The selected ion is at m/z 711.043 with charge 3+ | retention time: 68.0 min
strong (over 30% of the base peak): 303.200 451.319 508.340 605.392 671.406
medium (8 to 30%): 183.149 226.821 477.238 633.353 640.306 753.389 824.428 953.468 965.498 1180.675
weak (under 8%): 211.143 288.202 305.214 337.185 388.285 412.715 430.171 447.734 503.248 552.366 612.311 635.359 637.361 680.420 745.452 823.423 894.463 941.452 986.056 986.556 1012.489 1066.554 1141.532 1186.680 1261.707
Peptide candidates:
1. GMPLYEHIAELNGTPGK[TMTpro] | 90%
Elemental formula: C89[13C]7H152N22[15N]2O28S; Theoretical neutral mass: 2130.1104 Da; Intensity explained: 55%; Bond coverage: 6 of 16; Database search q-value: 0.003; Neutral mass: 2130.107 Da
Labelled peaks: [(451.319, "y1+"), (508.340, "y2+"), (605.392, "y3+"), (303.200, "y3++"), (941.452, "b8+"), (1012.489, "b9+"), (1141.532, "b10+"), (745.452, "y5-H2O+"), (183.149, "int(PL-CO)"), (211.143, "int(PL)"), (430.171, "int(YEH)"), (503.248, "int(PLYE)"), (640.306, "int(PLYEH)"), (753.389, "int(PLYEHI)"), (305.214, "whole tag")]

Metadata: Proteins were subjected to digestion with trypsin. Tandem mass spectra were obtained on Orbitrap Fusion Lumos.